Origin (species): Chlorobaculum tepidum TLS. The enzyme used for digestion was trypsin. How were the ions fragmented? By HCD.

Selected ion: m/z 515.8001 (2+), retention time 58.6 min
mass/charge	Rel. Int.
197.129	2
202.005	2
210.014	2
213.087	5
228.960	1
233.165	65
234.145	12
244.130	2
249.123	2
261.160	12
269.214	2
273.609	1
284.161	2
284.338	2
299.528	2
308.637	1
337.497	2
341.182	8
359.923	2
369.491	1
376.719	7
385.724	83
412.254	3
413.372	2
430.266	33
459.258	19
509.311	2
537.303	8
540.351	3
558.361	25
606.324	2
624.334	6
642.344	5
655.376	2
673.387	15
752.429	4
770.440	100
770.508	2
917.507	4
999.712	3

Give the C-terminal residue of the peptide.
Lysine, K.

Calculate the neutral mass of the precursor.
1029.586 Da; that is (m/z − 1.00728) times 2.

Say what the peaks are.
| m/z | ion |
|---|---|
| 197.129 | int PV |
| 213.087 | int PD |
| 233.165 | a2+ |
| 234.145 | y2+ |
| 244.130 | int DK |
| 261.160 | b2+ |
| 284.161 | int PVS |
| 341.182 | b6-NH3++ |
| 376.719 | y7-H2O++ |
| 385.724 | y7++ |
| 412.254 | y4-H2O+ |
| 430.266 | y4+ |
| 459.258 | y8++ |
| 537.303 | int PDKPV |
| 540.351 | y5-H2O+ |
| 558.361 | y5+ |
| 624.334 | int PDKPVS |
| 655.376 | y6-H2O+ |
| 673.387 | y6+ |
| 752.429 | y7-H2O+ |
| 770.440 | y7+ |
| 917.507 | y8+ |

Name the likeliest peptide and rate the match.
IFPDKPVSK
Confidence in the match: 99%